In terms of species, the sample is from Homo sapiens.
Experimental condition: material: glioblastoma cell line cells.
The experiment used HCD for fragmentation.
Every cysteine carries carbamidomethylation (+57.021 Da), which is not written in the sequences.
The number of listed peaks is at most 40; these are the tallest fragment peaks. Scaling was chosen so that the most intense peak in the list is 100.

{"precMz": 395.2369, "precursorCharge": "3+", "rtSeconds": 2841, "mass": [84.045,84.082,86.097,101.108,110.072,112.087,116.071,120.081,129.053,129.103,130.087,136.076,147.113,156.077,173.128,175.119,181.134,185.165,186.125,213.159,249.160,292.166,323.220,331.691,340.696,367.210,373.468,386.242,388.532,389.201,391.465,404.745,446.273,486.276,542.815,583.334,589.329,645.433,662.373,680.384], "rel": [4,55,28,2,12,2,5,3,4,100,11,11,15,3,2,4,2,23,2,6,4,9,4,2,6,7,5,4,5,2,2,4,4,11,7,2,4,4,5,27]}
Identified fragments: imm(K-NH3) (84.082), imm(L/I) (86.097), imm(K) (101.108), imm(H) (110.072), y1-H2O+ (129.103), y1-NH3+ (130.087), imm(Y) (136.076), y1+ (147.113), a2+ (185.165), int(GK) (186.125), b2+ (213.159), y5++ (292.166), y6++ (340.696), y7++ (404.745), y4+ (446.273), y8++ (486.276), y9++ (542.815), y5+ (583.334), y6+ (680.384)
Candidate peptides: {"VLYKPHGKNK": "99%"}
PTMs: none
Formula: C55H90N16O13
Theoretical neutral mass: 1182.6873 Da
Cleavages seen: 7 of 9
Protein match: Basic immunoglobulin-like variable motif-containing protein (BIVM, Q86UB2)
Location: 286-295
Measured neutral mass: 1182.689 Da